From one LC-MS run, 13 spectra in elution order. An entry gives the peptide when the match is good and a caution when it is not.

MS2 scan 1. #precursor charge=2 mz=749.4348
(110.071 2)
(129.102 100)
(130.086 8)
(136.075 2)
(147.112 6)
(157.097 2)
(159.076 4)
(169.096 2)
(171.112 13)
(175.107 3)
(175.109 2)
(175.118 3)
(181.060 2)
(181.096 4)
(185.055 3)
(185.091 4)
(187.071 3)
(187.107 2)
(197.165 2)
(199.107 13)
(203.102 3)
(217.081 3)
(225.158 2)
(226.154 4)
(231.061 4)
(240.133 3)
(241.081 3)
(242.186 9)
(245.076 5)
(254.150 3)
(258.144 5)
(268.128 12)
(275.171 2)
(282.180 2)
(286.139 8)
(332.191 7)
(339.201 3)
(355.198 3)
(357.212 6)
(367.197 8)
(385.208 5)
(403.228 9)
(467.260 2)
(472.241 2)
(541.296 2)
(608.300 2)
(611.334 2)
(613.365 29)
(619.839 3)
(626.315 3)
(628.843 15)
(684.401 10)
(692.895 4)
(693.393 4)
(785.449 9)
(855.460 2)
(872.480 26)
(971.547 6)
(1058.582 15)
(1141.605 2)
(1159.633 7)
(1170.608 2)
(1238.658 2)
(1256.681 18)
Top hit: LKPTSVSTAPIAGQK, probability 99%
Peaks accounted for: 129.10: y1-H2O; 130.09: y1-NH3; 147.11: y1; 169.10: internal AP; 171.11: internal PT-CO; 181.10: internal PT-H2O; 187.11: internal SV; 199.11: internal PT; 225.16: b2-NH3; 226.15: internal KP; 242.19: b2; 258.14: y2-NH3; 268.13: internal PTS-H2O; 275.17: y2; 282.18: internal API; 286.14: internal PTS; 332.19: y3; 339.20: internal PIAG; 357.21: b7++; 385.21: internal PTSV; 403.23: y4; 467.26: internal PIAGQ; 472.24: internal PTSVS; 613.37: y6; 619.84: y13-H2O++; 628.84: y13++; 684.40: y7; 692.90: y14++; 693.39: y14++ M+1; 785.45: y8; 855.46: y9-NH3; 872.48: y9; 971.55: y10; 1058.58: y11; 1159.63: y12; 1256.68: y13

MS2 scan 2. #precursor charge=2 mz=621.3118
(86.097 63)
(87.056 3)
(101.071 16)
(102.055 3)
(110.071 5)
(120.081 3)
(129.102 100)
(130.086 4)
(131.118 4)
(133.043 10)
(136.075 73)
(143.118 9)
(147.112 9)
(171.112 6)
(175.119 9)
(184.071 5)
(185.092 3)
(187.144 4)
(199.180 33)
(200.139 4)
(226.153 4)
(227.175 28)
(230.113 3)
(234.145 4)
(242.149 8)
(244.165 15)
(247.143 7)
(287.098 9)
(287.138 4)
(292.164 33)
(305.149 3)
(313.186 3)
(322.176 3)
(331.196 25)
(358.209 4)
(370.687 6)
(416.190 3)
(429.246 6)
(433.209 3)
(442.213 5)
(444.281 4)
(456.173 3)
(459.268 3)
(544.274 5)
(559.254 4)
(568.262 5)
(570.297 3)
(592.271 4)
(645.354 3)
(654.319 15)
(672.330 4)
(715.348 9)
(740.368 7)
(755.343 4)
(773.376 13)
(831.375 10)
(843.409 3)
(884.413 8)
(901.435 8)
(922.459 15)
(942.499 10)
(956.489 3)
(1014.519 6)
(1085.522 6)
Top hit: [+57.0215]-VYGGYSNLPSK, probability 75%
Peaks accounted for: 86.10: L/I immonium; 87.06: N immonium; 129.10: a1; 130.09: y1-NH3; 136.08: Y immonium; 147.11: y1; 185.09: internal PS; 234.15: y2; 292.16: a2; 313.19: y3-H2O; 331.20: y3; 416.19: b4-H2O; 444.28: y4; 645.35: y6; 922.46: y9; 1085.52: y10

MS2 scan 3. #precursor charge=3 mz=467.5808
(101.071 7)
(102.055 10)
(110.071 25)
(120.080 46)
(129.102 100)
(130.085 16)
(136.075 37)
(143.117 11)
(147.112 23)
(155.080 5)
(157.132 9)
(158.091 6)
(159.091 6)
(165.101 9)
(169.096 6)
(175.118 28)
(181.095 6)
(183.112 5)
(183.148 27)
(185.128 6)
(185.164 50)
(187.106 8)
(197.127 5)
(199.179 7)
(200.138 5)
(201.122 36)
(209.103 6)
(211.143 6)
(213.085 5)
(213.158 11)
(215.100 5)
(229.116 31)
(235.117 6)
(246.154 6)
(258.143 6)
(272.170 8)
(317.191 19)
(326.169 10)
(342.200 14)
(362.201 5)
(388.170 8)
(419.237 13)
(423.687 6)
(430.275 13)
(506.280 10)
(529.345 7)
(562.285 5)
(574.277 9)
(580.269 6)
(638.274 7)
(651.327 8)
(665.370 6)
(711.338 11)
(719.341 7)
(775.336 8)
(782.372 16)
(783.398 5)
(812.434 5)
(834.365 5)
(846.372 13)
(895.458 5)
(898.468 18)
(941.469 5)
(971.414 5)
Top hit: VLDLIAHM[+15.9949]ESQK picked at isotope +1, probability 98%
Peaks accounted for: 101.07: Q immonium; 102.06: E immonium; 110.07: H immonium; 129.10: y1-H2O; 130.09: y1-NH3; 147.11: y1; 185.16: a2; 213.16: b2; 258.14: y2-NH3; 342.20: internal LDL; 362.20: y3; 388.17: y6++; 423.69: y7++; 574.28: y5-CH4SO; 638.27: y5; 711.34: y6-CH4SO; 775.34: y6; 782.37: y7-CH4SO; 846.37: y7; 895.46: y8-CH4SO

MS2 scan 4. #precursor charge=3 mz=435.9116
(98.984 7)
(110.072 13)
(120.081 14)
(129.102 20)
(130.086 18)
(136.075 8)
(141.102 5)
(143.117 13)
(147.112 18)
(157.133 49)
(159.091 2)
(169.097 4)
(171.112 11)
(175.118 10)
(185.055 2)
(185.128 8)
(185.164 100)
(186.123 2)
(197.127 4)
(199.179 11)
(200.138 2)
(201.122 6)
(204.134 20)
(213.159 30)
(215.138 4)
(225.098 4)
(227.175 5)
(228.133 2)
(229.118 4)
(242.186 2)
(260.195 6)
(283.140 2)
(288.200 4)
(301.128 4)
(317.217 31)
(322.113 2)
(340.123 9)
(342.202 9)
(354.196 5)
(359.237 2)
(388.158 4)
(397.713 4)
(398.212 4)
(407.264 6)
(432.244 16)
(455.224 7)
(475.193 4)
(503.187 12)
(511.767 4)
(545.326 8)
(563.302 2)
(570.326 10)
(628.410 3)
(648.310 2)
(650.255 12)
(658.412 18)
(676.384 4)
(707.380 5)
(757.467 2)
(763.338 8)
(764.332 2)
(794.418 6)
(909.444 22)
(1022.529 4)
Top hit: IVALN[+0.9840]SHYFLK, probability 99%
Peaks accounted for: 110.07: H immonium; 120.08: F immonium; 129.10: y1-H2O; 130.09: y1-NH3; 136.08: Y immonium; 143.12: internal VA-CO; 147.11: y1; 157.13: internal AL-CO; 171.11: internal VA; 185.13: internal AL; 185.16: a2; 201.12: internal LN[+0.9840]-CO; 204.13: y3++; 213.16: b2; 225.10: internal SH; 229.12: internal LN[+0.9840]; 242.19: y2-H2O; 260.20: y2; 301.13: internal HY; 322.11: internal N[+0.9840]SH-H2O; 340.12: internal N[+0.9840]SH; 354.20: y5++; 388.16: internal SHY; 397.71: y6++; 398.21: y10+++; 407.26: y3; 455.22: y7++; 503.19: internal N[+0.9840]SHY; 511.77: y8++; 570.33: y4; 707.38: y5; 794.42: y6; 909.44: y7; 1022.53: y8

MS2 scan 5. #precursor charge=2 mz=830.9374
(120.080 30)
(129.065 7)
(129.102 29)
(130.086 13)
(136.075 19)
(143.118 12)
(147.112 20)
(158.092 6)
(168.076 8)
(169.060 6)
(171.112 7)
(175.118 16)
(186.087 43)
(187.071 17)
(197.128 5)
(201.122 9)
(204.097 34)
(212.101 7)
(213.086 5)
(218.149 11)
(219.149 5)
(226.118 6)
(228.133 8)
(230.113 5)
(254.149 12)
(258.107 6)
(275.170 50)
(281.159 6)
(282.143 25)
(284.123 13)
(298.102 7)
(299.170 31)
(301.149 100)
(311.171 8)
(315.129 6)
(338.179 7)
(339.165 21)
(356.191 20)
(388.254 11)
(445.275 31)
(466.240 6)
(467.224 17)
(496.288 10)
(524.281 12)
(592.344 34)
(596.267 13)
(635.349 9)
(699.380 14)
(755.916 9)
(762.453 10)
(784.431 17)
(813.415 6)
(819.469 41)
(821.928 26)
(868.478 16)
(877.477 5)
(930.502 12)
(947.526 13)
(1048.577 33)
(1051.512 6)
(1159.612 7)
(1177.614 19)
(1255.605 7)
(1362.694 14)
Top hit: no peptide assigned

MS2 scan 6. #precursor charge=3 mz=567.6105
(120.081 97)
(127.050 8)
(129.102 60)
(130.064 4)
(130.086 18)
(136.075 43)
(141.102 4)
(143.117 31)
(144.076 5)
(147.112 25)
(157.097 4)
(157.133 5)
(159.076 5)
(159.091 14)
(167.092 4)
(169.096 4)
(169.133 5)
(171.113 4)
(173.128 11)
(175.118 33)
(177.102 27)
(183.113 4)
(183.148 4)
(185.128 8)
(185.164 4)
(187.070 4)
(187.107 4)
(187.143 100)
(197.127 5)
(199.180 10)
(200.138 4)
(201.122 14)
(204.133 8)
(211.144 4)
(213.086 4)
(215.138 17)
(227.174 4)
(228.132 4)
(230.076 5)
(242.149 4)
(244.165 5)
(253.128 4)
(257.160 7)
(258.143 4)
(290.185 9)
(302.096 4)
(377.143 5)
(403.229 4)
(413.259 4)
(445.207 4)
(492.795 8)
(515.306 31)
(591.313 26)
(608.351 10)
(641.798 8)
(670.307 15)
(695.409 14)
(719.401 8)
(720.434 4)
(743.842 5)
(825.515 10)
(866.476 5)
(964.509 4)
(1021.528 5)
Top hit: TLFGD[+57.0215]EDFKPFAEK, probability 25%; TLFGDED[+57.0215]FKPFAEK, probability 25%; TLFGDE[+57.0215]DFKPFAEK, probability 25%
Peaks accounted for under the best match: 120.08: F immonium; 129.10: y1-H2O; 130.09: y1-NH3; 147.11: y1; 187.14: a2; 197.13: b2-H2O; 215.14: b2; 230.08: internal GD[+57.0215]; 258.14: y2-H2O; 302.10: internal D[+57.0215]E; 377.14: internal FGD[+57.0215]; 445.21: internal PFAE; 591.31: y5; 641.80: y10++; 670.31: y11++; 719.40: y6; 743.84: y12++; 866.48: y7

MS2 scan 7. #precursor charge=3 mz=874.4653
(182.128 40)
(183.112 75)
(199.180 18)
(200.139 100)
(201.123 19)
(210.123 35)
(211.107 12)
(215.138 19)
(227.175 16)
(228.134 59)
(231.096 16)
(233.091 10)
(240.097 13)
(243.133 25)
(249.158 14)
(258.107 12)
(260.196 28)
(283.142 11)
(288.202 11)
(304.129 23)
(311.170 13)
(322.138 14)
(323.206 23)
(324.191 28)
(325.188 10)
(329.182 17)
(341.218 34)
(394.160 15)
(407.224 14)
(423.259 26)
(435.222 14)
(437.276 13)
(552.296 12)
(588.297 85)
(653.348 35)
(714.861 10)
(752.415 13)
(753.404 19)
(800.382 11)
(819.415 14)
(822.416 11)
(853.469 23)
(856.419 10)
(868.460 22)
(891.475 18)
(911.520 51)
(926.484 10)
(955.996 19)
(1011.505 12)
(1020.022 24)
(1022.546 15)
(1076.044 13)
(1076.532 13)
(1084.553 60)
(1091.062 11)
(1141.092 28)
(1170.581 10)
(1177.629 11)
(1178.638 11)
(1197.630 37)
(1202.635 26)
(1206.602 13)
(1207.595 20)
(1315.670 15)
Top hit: QVLLEQEYIRD[+57.0215]PNITVTEYIK, probability 70%
Peaks accounted for: 183.11: internal TV-H2O; 199.18: internal LL-CO; 200.14: a2; 201.12: internal TV; 210.12: b2-H2O; 211.11: b2-NH3; 215.14: internal IT; 227.18: internal LL; 228.13: b2; 231.10: internal TE; 240.10: internal EQ-H2O; 243.13: internal LE; 258.11: internal EQ; 260.20: y2; 311.17: internal NIT-H2O; 323.21: b3-H2O; 324.19: b3-NH3; 325.19: internal PNI; 329.18: internal NIT; 341.22: b3; 394.16: internal TEY; 423.26: y3; 437.28: b4-NH3; 552.30: y4; 653.35: y5; 752.42: y6; 753.40: y12++; 819.42: b13-H2O++; 853.47: y7; 868.46: parent-H2O+++; 891.48: y14++; 926.48: b15-H2O++; 956.00: y15++; 1011.51: y16-NH3++; 1020.02: y16++; 1076.04: y17-NH3++; 1084.55: y17++; 1091.06: b18-H2O++; 1141.09: y18++; 1177.63: y10; 1178.64: y10 M+1; 1197.63: y19++

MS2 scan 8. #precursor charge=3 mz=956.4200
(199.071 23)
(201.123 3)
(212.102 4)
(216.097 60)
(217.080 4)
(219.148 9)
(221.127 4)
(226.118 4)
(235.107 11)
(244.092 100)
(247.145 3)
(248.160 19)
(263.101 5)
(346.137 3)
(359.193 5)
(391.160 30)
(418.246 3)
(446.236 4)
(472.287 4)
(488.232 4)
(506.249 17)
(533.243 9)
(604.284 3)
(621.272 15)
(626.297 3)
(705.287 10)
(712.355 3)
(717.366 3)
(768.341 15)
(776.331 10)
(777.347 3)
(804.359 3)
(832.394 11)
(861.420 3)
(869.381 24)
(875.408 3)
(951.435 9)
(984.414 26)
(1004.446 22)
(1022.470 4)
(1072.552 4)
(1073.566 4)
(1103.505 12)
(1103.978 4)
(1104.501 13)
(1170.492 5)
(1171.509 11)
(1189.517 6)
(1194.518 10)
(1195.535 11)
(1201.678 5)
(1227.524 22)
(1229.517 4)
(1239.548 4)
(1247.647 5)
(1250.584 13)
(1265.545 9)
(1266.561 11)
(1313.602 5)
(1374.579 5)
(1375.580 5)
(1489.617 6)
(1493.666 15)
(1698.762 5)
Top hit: [+57.0215]-GEFVGDFRNDAIDFGWDTFDEETK, probability 60%; GE[+57.0215]FVGDFRNDAIDFGWDTFDEETK, probability 10%
Peaks accounted for under the best match: 199.07: internal DT-H2O; 216.10: a2; 217.08: internal DT; 219.15: internal FV-CO; 235.11: internal DF-CO; 244.09: b2; 247.15: internal FV; 248.16: y2; 263.10: internal DF; 359.19: y3-H2O; 391.16: b3; 488.23: y4-H2O; 506.25: y4; 533.24: internal DFRN; 621.27: y5; 768.34: y6; 869.38: y7; 984.41: y8; 1103.51: y18++; 1170.49: y9; 1189.52: y20++; 1194.52: b10; 1227.52: y10; 1265.55: b11; 1374.58: y11; 1375.58: y11 M+1; 1489.62: y12; 1493.67: b13

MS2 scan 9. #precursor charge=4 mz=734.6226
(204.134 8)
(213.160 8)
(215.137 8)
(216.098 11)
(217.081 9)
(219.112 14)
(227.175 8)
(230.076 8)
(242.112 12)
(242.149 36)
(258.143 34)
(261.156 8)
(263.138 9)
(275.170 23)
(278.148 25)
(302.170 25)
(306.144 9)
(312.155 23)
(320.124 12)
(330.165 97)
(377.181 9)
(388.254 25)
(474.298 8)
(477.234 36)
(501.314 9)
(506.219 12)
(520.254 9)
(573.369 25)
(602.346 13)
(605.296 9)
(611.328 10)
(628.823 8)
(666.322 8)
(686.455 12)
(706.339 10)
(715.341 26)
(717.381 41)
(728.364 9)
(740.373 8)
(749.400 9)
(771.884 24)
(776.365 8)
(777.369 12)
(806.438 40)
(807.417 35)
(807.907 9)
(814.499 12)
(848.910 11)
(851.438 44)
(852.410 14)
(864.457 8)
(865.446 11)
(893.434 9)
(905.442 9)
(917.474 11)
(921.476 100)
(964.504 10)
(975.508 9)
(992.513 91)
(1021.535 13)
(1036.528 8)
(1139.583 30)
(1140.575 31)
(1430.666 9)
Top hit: SPGPWIDYLRDEIATAQSQGFDVLQK picked at isotope +1, probability 90%
Peaks accounted for: 242.11: b3; 258.14: y2-NH3; 275.17: y2; 320.12: internal GFD; 388.25: y3; 602.35: y5; 666.32: internal PGPWID; 706.34: b12-H2O++; 715.34: b12++; 771.88: b13++; 806.44: y7; 807.42: b14++; 848.91: b15-H2O++; 893.43: b16++; 917.47: y24+++; 1021.54: y9; 1140.58: y20-NH3++

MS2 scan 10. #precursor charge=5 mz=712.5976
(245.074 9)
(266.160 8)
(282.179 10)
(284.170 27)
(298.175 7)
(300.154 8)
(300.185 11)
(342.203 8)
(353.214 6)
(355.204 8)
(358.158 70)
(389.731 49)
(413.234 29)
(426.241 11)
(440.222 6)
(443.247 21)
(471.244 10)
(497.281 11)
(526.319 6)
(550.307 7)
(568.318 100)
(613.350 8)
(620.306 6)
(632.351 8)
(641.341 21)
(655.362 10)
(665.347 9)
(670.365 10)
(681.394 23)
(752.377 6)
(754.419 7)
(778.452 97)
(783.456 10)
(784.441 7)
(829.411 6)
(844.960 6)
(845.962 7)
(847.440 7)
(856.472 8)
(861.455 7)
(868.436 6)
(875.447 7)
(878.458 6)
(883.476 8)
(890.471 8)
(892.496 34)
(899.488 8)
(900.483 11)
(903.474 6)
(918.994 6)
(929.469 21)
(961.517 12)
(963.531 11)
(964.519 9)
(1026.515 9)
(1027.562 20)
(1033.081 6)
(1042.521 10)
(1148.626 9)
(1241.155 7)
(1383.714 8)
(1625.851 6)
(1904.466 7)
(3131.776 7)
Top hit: SVLEDIIAVEISKDADIGKIELEIANPIAAAAHK picked at isotope +2, probability 90%
Peaks accounted for: 245.07: internal ED; 266.16: y2-H2O; 282.18: b3-H2O; 284.17: y2; 298.18: y9+++; 300.15: internal AVE; 300.19: b3; 342.20: internal VLE; 353.21: internal PIAA; 355.20: y3; 358.16: internal LED; 389.73: y8++; 426.24: y4; 471.24: internal LEDI; 497.28: y5; 568.32: y6; 681.39: y7; 778.45: y8; 892.50: y9; 963.53: y10; 1241.16: b23++

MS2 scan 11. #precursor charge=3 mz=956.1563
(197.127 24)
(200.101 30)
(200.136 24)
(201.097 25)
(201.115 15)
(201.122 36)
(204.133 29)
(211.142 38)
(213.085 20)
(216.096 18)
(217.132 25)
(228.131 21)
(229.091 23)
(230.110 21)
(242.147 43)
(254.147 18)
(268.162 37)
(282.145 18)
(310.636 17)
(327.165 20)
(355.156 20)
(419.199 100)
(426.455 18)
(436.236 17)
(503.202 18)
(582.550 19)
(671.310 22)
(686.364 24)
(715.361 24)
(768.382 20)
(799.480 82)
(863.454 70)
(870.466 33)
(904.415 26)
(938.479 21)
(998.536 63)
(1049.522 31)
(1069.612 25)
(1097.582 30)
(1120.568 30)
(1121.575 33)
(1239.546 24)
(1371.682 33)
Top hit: RFDPLGLAQVGSEQTFAWFQAAE[+57.0215]LK, probability 30%; RFDPLGLAQVGSEQTFAWFQAAELK[+57.0215], probability 5%
Peaks accounted for under the best match: 201.10: b3-H2O++; 242.15: internal GLA; 268.16: internal PLG; 419.20: b3; 686.36: b6; 863.45: y7; 870.47: b8; 998.54: b9; 1049.52: y8; 1120.57: y9; 1121.58: y9 M+1

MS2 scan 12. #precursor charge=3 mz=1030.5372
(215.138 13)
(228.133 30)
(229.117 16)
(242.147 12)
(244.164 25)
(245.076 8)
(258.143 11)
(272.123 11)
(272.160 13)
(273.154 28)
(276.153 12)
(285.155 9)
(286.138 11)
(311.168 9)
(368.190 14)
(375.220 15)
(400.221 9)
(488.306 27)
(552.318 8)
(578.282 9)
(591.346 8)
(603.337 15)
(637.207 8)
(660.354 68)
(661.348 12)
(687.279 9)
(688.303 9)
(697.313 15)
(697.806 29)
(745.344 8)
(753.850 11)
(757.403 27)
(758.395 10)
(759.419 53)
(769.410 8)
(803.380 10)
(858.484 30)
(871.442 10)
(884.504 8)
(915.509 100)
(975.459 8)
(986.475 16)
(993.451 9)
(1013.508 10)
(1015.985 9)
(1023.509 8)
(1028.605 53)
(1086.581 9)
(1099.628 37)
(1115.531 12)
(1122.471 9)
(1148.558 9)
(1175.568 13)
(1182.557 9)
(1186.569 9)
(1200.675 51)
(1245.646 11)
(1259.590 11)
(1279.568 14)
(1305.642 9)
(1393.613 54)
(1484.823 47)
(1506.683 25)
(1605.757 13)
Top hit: SKIEE[+57.0215]INDEYDLVGGGLTALGVVGDLVEK, probability 45%; SK[+57.0215]IEEINDEYDLVGGGLTALGVVGDLVEK, probability 15%
Peaks accounted for under the best match: 215.14: internal LT; 228.13: internal IN; 229.12: internal DL; 242.15: internal ALG; 245.08: internal DE; 258.14: y2-H2O; 272.12: internal VGD; 272.16: internal GLT; 276.15: y2; 285.16: internal GGGL; 286.14: internal GDL; 375.22: y3; 488.31: y4; 603.34: y5; 660.35: y6; 688.30: b11-H2O++; 697.31: b11++; 745.34: b12-NH3++; 753.85: b12++; 757.40: b6; 759.42: y7; 803.38: b13++; 858.48: y8; 871.44: b7; 915.51: y9; 986.48: b8; 1028.61: y10; 1099.63: y11; 1115.53: b9; 1200.68: y12; 1393.61: b11; 1484.82: y16; 1506.68: b12; 1605.76: b13

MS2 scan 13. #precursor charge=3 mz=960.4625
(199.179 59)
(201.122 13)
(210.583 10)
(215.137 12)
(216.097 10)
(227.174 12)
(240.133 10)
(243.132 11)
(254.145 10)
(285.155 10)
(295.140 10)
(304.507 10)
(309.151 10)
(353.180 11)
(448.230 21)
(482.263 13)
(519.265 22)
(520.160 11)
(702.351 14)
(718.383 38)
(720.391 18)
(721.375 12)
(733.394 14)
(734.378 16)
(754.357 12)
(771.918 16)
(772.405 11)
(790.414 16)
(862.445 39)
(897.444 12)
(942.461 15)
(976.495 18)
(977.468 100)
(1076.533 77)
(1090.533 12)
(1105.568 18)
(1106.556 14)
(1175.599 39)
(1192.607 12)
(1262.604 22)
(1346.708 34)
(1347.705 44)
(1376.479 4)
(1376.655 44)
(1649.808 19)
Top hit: LIDDTDVM[+15.9949]NPVTTANWVDETIASWR picked at isotope +1, probability 85%; LIDDTDVMNP[+15.9949]VTTANWVDETIASWR picked at isotope +1, probability 5%
Peaks accounted for under the best match: 199.18: a2; 201.12: internal VT; 215.14: internal TI; 227.17: b2; 448.23: y3; 519.27: y4; 733.39: y6; 754.36: b7-H2O; 862.45: y7; 977.47: y8; 1076.53: y9; 1262.60: y10; 1376.66: y11; 1649.81: y14

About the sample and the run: Organism: Phaeodactylum tricornutum. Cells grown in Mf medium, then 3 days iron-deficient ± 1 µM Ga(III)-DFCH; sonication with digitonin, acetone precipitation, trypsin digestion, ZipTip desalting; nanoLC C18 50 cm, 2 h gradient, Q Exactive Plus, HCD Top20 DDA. Recorded for this sample: material: cells. Proteins were proteolysed with trypsin. Mass spectrometer used: Q Exactive Plus.